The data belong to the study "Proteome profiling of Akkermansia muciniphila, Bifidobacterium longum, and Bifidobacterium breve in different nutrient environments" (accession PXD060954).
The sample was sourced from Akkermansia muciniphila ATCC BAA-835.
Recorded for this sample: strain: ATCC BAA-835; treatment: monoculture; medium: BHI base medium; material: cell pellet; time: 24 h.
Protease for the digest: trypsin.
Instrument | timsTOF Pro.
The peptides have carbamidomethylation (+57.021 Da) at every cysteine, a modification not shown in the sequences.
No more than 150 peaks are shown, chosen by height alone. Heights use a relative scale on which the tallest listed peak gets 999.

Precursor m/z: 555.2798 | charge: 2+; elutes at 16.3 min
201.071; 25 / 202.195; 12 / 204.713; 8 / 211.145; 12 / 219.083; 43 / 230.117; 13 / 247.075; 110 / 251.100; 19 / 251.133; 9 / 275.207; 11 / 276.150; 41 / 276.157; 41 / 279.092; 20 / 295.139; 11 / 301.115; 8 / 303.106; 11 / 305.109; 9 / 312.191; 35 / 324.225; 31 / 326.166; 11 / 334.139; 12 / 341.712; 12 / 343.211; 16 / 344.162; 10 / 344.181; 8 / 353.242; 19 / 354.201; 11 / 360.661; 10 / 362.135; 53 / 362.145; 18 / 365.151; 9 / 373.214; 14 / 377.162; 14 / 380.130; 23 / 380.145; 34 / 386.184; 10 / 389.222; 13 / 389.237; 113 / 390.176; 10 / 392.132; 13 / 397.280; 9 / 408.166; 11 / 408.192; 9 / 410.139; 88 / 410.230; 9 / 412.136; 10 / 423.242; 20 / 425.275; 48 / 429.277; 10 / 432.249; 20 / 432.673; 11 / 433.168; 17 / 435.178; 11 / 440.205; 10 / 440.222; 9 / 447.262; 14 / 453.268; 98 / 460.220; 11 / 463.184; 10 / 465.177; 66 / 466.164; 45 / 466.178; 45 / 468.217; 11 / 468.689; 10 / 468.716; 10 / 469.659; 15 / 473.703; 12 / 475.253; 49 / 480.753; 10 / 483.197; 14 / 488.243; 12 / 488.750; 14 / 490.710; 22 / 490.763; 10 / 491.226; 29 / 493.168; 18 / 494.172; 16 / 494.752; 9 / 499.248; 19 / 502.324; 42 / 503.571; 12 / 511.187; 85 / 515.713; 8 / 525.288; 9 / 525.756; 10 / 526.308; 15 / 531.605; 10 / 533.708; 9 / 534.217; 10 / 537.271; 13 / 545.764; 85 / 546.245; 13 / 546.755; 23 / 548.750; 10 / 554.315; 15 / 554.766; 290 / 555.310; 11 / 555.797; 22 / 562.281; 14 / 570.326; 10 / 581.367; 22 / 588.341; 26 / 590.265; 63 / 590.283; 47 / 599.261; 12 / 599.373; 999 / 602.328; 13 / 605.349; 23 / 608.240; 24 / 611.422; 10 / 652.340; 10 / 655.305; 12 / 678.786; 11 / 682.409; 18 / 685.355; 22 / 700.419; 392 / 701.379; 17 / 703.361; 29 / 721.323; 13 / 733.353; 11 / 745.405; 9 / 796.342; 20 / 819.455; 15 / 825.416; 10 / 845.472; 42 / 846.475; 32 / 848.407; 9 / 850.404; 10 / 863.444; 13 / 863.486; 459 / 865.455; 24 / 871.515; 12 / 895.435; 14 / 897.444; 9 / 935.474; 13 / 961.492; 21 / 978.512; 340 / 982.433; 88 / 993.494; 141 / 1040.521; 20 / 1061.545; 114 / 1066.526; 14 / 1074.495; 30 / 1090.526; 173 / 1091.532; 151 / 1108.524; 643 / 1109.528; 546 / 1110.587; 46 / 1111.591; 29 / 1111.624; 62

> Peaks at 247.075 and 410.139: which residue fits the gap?
Spacing 163.064 -> tyrosine (Y), residue mass 163.063.

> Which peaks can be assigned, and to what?
y2 (276.157), y3 (389.237), y4 (502.324), y5 (599.373), y6 (700.419), y7 (863.486), y7++ (432.249), y8 (978.512), b2 (247.075), b3 (410.139), b4 (511.187), b5 (608.240), b6 (721.323), y5-H2O (581.367), y6-H2O (682.409), y6-H2O++ (341.712), y7-H2O (845.472), y7-H2O++ (423.242), y8-NH3 (961.492), y8-H2O++ (480.753), b3-H2O (392.132), b4-H2O (493.168), a2 (219.083), PL internal (211.145), TPL internal (312.191), DYT-H2O internal (362.135), DYT internal (380.145), TPLI internal (425.275), PLIE internal (453.268), YTPL internal (475.253), y7-H2O iso1 (846.475)

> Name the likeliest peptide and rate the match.
MDYTPLIEK [0.99]